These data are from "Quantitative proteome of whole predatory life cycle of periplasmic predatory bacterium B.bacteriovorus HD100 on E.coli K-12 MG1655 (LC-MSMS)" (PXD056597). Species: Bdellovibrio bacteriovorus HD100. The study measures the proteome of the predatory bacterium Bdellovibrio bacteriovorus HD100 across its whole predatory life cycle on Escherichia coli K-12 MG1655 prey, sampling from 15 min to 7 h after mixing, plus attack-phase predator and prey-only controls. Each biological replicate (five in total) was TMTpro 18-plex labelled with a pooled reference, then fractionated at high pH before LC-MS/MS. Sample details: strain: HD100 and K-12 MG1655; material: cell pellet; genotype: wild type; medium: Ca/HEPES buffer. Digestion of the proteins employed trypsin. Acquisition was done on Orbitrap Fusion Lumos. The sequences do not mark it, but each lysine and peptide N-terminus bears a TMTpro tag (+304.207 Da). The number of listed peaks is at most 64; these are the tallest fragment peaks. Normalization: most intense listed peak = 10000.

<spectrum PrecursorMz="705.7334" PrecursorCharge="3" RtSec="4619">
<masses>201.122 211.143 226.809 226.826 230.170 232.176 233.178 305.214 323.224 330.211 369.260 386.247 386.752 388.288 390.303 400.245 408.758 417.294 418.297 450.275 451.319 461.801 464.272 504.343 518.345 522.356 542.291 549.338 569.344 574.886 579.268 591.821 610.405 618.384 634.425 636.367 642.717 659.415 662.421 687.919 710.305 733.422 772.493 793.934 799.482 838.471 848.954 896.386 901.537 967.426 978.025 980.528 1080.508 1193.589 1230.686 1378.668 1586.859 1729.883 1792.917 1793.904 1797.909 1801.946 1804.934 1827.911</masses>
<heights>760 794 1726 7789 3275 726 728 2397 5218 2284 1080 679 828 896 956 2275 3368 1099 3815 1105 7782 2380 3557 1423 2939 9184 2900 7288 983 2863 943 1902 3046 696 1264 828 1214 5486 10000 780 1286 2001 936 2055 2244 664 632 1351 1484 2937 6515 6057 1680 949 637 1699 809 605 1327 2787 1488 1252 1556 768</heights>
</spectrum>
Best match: KGQILAWMSSTER [secure]
PTMs: only the fixed ones; Explained intensity: 17%; Bonds covered: 7 of 12; Protein: Probable macrolide-specific efflux protein (Bd0708, Q6MPY0); Taxon: Bdellovibrio bacteriovorus; Order not fixed by the main ion series: G2-Q3, S9-R13
Peak assignments: 579.268 y5 | 710.305 y6 | 896.386 y7 | 967.426 y8 | 1080.508 y9 | 1193.589 y10 | 1378.668 y12 | 369.260 b1²⁺ | 461.801 b3²⁺ | 518.345 b4²⁺ | 574.886 b5²⁺ | 610.405 b6²⁺ | 305.214 intact tag